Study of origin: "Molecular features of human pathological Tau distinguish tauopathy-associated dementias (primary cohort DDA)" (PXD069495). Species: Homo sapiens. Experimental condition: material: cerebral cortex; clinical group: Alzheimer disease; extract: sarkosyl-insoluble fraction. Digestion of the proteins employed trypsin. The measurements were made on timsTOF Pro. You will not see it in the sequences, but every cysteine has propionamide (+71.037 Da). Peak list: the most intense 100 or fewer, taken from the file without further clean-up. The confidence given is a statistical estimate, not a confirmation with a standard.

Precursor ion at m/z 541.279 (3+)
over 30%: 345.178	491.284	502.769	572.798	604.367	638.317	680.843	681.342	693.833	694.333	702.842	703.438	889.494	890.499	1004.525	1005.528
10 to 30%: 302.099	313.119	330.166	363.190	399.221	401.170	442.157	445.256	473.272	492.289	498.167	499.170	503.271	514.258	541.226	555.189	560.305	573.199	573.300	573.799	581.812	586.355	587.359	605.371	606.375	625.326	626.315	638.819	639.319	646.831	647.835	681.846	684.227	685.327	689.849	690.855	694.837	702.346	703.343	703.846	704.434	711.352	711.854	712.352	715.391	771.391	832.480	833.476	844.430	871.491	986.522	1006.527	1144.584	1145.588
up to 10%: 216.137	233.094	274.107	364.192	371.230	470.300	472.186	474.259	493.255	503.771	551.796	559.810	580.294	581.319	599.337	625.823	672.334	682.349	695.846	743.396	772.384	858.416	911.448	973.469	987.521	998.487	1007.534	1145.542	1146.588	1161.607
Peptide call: TVEMR(+0.98)DGEVIKESK [90%]
Formula: C67H116N18O26S
Calculated mass: 1620.8029 Da
Intensity explained: 68%
Cleavages seen: 10 of 13
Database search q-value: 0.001
From protein: Glial fibrillary acidic protein (GFAP, P14136)
Location: 412-425
Protein's organism: Homo sapiens
Measured neutral mass: 1620.815 Da
Order taken from the database: T1-V2, E12-K14
What each peak is: 216.14 [y2-H2O] | 302.10 [int(DGE)] | 330.17 [b3] | 345.18 [y3-H2O] | 363.19 [y3] | 364.19 [y3 13C] | 371.23 [int(IKE)] | 401.17 [int(DGEV)] | 445.26 [y8++] | 470.30 [int(EVIK)] | 473.27 [y4-H2O] | 474.26 [y4-NH3] | 491.28 [y4] | 492.29 [y4 13C] | 502.77 [y9++] | 503.27 [y9++ 13C] | 503.77 [y9++ 13C2] | 572.80 [y10-NH3++] | 573.30 [y10-NH3++ 13C] | 573.80 [y10-NH3++ 13C2] | 586.36 [y5-H2O] | 587.36 [y5-H2O 13C] | 604.37 [y5] | 605.37 [y5 13C] | 606.38 [y5 13C2] | 638.32 [y11-NH3++] | 638.82 [y11-NH3++ 13C] | 639.32 [y11-NH3++ 13C2] | 646.83 [y11++] | 702.35 [y12-H2O++] | 702.84 [y12-NH3++] | 703.34 [y12-NH3++ 13C] | 703.44 [y6] | 703.85 [y12-NH3++ 13C2] | 704.43 [y6 13C] | 711.35 [y12++] | 711.85 [y12++ 13C] | 712.35 [y12++ 13C2] | 832.48 [y7] | 833.48 [y7 13C] | 871.49 [y8-H2O] | 889.49 [y8] | 890.50 [y8 13C] | 986.52 [y9-H2O] | 987.52 [y9-H2O 13C] | 1004.53 [y9] | 1005.53 [y9 13C] | 1006.53 [y9 13C2] | 1007.53 [y9 13C3] | 1144.58 [y10-NH3] | 1145.59 [y10-NH3 13C] | 1146.59 [y10-NH3 13C2] | 1161.61 [y10]